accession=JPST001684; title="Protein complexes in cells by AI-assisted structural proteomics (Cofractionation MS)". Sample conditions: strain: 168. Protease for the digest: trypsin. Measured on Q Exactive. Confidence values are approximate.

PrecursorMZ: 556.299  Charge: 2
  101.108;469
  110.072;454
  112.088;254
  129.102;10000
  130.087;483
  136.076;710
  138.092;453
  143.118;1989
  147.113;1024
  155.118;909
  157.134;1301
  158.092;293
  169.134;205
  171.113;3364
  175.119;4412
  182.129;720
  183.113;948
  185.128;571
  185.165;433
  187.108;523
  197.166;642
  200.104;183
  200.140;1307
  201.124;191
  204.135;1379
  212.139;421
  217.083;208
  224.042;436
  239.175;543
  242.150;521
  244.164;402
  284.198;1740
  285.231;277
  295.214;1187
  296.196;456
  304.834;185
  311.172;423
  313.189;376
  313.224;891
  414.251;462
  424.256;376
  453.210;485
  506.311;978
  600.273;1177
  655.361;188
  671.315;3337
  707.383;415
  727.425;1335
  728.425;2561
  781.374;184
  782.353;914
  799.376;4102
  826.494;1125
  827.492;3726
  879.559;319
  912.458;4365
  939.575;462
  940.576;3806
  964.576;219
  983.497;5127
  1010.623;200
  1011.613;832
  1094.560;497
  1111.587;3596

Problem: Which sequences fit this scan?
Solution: KAIQAFYDR
Confidence: confident, 99%
Not ruled out: none

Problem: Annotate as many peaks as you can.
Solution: {"y1+ +R": 175.119, "y3+ +YD": 453.210, "y4+ +F": 600.273, "y5+ +A": 671.315, "y6+ +Q": 799.376, "y7+ +I": 912.458, "y8+ +A": 983.497, "b2+ +KA": 200.140, "b3+ +I": 313.224, "y1-NH3+": 158.092, "y6-NH3+": 782.353, "b2-H2O+": 182.129, "b2-NH3+": 183.113, "b3-H2O+": 295.214, "b3-NH3+": 296.196, "b4-NH3+": 424.256, "b4-H2O++": 212.139, "a1+": 101.108, "a3+": 285.231, "precursor+": 1111.587, "internal-AIQ": 313.189, "Imm-R-NH3": 112.088, "Imm-Y": 136.076}

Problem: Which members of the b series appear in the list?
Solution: b2 and b3.